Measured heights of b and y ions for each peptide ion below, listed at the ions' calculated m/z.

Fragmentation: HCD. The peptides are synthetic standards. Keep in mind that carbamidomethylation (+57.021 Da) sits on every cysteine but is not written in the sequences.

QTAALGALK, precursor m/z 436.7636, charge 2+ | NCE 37
147.113 (88) <y1>
230.114 (8) <b2>
251.173 (2) <y5^2>
260.197 (70) <y2>
301.151 (3) <b3>
331.234 (21) <y3>
372.188 (3) <b4>
388.255 (100) <y4>
485.272 (3) <b5>
501.340 (58) <y5>
542.293 (1) <b6>
572.377 (41) <y6>
613.330 (1) <b7>
643.414 (29) <y7>
744.461 (5) <y8>

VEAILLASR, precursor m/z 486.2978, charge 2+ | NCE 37
175.119 (21) <y1>
223.640 (1) <y4^2>
229.118 (100) <b2>
262.151 (8) <y2>
280.182 (1) <y5^2>
300.155 (49) <b3>
333.188 (23) <y3>
413.239 (3) <b4>
446.272 (45) <y4>
526.324 (1) <b5>
559.356 (74) <y5>
672.440 (27) <y6>
743.477 (78) <y7>
872.520 (18) <y8>

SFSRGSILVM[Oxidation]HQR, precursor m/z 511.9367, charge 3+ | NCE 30
175.119 (19) <y1>
220.622 (13) <y3^2>
235.108 (5) <b2>
294.140 (21) <y4^2>
303.178 (20) <y2>
343.674 (16) <y5^2>
368.193 (2) <b7^2>
400.216 (14) <y6^2>
424.735 (9) <b8^2>
440.236 (56) <y3>
474.269 (8) <b9^2>
478.241 (3) <b4>
500.274 (4) <y8^2>
528.785 (1) <y9^2>
535.262 (1) <b5>
587.272 (66) <y4>
606.835 (1) <y10^2>
650.351 (19) <y11^2>
680.346 (4) <b12^2>
686.340 (40) <y5>
723.885 (3) <y12^2>
735.378 (100) <b7>
799.424 (10) <y6>
848.462 (85) <b8>
947.531 (20) <b9>
1094.566 (5) <b10>

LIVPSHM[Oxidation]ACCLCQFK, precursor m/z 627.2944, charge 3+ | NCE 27
147.113 (7) <y1>
227.175 (69) <b2>
294.181 (4) <y2>
326.244 (8) <b3>
422.240 (11) <y3>
582.270 (7) <y4>
593.264 (3) <b10^2>
685.777 (10) <y10^2>
695.354 (3) <y5>
729.293 (5) <y11^2>
777.820 (100) <y12^2>
827.354 (81) <y13^2>
855.385 (4) <y6>
883.896 (4) <y14^2>
1015.416 (2) <y7>
1086.453 (4) <y8>
1233.488 (3) <y9>

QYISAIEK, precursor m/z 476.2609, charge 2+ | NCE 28
147.113 (41) <y1>
276.155 (21) <y2>
292.129 (23) <b2>
330.700 (5) <y6^2>
389.239 (10) <y3>
460.277 (13) <y4>
547.309 (100) <y5>
660.393 (49) <y6>
823.456 (10) <y7>

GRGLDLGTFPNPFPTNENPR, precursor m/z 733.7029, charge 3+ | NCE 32
175.119 (1) <y1>
272.172 (4) <y2>
385.711 (1) <b8^2>
386.215 (4) <y3>
414.204 (18) <y7^2>
459.246 (1) <b9^2>
487.738 (2) <y8^2>
499.262 (8) <b5>
507.772 (2) <b10^2>
515.257 (1) <y4>
536.265 (5) <y9^2>
564.793 (2) <b11^2>
593.286 (1) <y10^2>
612.346 (2) <b6>
613.320 (4) <b12^2>
629.300 (4) <y5>
641.812 (5) <y11^2>
669.368 (3) <b7>
715.347 (1) <y12^2>
730.348 (5) <y6>
735.380 (1) <b14^2>
770.416 (12) <b8>
827.401 (100) <y7>
917.484 (33) <b9>
974.469 (7) <y8>
1014.537 (1) <b10>
1071.522 (27) <y9>
1071.540 (27) <y19^2>
1128.580 (23) <b11>
1185.565 (3) <y10>
1282.617 (4) <y11>
1372.701 (3) <b13>